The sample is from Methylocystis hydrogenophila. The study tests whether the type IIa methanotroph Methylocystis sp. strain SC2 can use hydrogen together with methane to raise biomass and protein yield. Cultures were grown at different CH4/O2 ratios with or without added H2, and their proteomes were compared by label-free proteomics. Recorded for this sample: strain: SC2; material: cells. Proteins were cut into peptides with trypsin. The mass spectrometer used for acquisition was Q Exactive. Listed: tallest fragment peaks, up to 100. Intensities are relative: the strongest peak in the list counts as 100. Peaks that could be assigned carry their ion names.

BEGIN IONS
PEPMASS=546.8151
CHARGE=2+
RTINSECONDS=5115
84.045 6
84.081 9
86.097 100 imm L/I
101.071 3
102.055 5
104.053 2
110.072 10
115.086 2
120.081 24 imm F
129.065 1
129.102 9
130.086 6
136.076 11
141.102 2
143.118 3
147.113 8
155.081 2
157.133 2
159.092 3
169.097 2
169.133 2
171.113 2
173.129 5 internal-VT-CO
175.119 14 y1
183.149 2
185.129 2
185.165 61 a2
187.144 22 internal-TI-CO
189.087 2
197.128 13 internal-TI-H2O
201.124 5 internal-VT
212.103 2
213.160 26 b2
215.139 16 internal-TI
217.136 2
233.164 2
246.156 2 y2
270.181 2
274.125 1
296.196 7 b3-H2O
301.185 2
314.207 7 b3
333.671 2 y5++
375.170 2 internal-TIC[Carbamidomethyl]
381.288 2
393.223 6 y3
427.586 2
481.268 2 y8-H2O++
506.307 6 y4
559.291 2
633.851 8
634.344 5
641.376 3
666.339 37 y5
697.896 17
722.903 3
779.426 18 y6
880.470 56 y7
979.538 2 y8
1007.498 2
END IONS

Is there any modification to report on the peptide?
Yes - carbamidomethylation on C5.

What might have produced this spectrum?
LVTIC[Carbamidomethyl]IFAR (99%)

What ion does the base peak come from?
m/z 86.097 is due to imm L/I, that is, the immonium ion of leucine or isoleucine.